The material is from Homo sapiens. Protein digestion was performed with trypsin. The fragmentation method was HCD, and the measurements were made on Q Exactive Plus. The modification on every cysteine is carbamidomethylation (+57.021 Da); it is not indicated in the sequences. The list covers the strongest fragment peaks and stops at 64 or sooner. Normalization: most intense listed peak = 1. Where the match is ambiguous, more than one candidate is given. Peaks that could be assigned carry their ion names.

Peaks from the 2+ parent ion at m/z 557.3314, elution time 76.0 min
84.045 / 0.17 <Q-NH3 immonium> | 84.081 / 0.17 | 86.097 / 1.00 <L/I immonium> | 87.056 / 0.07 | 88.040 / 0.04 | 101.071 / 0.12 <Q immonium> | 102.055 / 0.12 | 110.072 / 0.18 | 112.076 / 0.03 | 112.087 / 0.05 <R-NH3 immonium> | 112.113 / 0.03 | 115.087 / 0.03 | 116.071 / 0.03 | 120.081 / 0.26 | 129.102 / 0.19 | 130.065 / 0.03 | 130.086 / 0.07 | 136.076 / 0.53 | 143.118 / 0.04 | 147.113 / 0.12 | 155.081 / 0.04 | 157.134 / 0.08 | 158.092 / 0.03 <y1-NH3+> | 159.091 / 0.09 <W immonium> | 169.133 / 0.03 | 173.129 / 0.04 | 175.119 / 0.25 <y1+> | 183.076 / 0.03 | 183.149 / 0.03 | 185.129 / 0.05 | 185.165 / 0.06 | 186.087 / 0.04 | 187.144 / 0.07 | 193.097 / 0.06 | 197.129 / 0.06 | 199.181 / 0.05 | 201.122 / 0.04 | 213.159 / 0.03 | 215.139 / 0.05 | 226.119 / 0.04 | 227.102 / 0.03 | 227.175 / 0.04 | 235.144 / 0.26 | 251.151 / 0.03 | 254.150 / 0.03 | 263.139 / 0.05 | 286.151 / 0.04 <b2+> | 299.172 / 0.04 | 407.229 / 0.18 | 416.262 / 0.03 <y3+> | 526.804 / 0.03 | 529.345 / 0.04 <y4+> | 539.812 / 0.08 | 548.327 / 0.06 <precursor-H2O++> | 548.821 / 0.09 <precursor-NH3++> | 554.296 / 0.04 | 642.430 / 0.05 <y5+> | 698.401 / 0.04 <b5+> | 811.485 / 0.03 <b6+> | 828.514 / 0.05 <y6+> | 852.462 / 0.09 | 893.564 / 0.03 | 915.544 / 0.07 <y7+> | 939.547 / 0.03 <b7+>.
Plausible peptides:
  [Acetyl]-RSWLIIQR, probability 0.70